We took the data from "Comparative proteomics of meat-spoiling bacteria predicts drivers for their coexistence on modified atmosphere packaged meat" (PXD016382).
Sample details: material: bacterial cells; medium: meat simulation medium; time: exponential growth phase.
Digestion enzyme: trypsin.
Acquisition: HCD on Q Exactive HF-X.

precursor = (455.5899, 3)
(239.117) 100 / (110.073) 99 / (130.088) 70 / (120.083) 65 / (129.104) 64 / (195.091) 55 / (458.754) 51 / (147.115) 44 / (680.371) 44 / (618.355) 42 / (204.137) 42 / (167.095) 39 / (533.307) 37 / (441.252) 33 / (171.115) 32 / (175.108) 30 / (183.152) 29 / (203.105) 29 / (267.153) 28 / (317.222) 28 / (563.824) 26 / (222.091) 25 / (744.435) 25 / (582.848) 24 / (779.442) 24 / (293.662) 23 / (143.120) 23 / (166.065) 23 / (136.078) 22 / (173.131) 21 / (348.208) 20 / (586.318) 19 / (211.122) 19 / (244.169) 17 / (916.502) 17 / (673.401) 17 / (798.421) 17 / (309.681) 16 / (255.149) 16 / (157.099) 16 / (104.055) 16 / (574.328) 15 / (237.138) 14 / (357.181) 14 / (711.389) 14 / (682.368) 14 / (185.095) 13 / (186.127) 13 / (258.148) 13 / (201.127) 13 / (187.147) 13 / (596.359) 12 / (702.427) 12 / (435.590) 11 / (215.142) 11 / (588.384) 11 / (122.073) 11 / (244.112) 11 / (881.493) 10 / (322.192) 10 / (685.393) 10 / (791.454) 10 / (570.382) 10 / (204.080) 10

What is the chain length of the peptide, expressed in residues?
Length: 12 residues.

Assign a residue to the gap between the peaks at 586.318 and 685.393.
The spacing of 99.075 matches valine (V), whose residue mass is 99.068.

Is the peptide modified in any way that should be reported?
No.

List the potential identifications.
THPIHVFSEIGK, 99%

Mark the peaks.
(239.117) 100 b2+ / (110.073) 99 immonium H / (130.088) 70 y1-NH3+ / (120.083) 65 immonium F / (129.104) 64 y1-H2O+ / (195.091) 55 n/a / (458.754) 51 y8++ / (147.115) 44 y1+ / (680.371) 44 y6+ / (618.355) 42 n/a / (204.137) 42 y2+ / (167.095) 39 n/a / (533.307) 37 n/a / (441.252) 33 n/a / (171.115) 32 int(IG) / (175.108) 30 n/a / (183.152) 29 n/a / (203.105) 29 n/a / (267.153) 28 y5++ / (317.222) 28 y3+ / (563.824) 26 y10++ / (222.091) 25 n/a / (744.435) 25 n/a / (582.848) 24 n/a / (779.442) 24 y7+ / (293.662) 23 b5++ / (143.120) 23 int(IG-CO) / (166.065) 23 n/a / (136.078) 22 n/a / (173.131) 21 n/a / (348.208) 20 int(HPI) / (586.318) 19 b5+ / (211.122) 19 a2+ / (244.169) 17 n/a / (916.502) 17 y8+ / (673.401) 17 n/a / (798.421) 17 n/a / (309.681) 16 n/a / (255.149) 16 n/a / (157.099) 16 n/a / (104.055) 16 n/a / (574.328) 15 n/a / (237.138) 14 int(HV) / (357.181) 14 n/a / (711.389) 14 n/a / (682.368) 14 n/a / (185.095) 13 n/a / (186.127) 13 y2-H2O+ / (258.148) 13 y5-H2O++ / (201.127) 13 n/a / (187.147) 13 n/a / (596.359) 12 n/a / (702.427) 12 n/a / (435.590) 11 n/a / (215.142) 11 n/a / (588.384) 11 n/a / (122.073) 11 n/a / (244.112) 11 n/a / (881.493) 10 n/a / (322.192) 10 n/a / (685.393) 10 b6+ / (791.454) 10 n/a / (570.382) 10 n/a / (204.080) 10 n/a

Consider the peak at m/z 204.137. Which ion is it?
Assignment for m/z 204.137: y2+, i.e. the last 2 residues (GK), charge 1+.